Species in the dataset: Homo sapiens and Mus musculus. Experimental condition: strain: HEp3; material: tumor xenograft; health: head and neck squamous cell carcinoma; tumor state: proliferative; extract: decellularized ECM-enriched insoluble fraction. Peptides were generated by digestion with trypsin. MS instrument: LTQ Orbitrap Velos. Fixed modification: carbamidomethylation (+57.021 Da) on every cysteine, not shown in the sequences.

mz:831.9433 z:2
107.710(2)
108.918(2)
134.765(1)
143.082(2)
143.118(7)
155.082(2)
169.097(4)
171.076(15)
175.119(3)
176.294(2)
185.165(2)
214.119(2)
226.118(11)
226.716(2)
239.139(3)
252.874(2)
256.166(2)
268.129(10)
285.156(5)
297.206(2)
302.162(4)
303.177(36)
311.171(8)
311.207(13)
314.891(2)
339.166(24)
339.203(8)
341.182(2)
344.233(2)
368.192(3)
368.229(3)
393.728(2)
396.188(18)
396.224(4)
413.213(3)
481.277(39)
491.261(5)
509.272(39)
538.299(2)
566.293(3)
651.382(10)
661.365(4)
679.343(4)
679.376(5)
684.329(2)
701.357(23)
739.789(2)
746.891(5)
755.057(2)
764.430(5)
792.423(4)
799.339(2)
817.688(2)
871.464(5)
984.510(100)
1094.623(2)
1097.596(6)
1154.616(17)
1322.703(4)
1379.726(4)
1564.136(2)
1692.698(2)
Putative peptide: GLP(ox)GPAGLP(ox)GIP(ox)GIDGAR
Probability correct: 0.75
Peak labels: y10 = 984.510 | b6 = 509.272 | a6 = 481.277 | y3 = 303.177 | int P(ox)GPA = 339.166 | y7 = 701.357 | int P(ox)GPAG = 396.188 | y12 = 1154.616 | int P(ox)G = 171.076 | int GPA = 226.118 | a8 = 651.382 | int P(ox)GP = 268.129 | int PAGL = 339.203 | a2 = 143.118 | y11 = 1097.596 | y16++ = 746.891 | y9 = 871.464 | b8 = 679.376 | b6-H2O = 491.261 | a9 = 764.430 | b9 = 792.423 | int PA = 169.097 | y15 = 1379.726 | y14 = 1322.703 | b8-H2O = 661.365 | b7 = 566.293 | y1 = 175.119 | int P(ox)G-CO = 143.082 | int GP = 155.082 | b4 = 341.182 | a7 = 538.299 | y7-NH3 = 684.329 | a3 = 256.166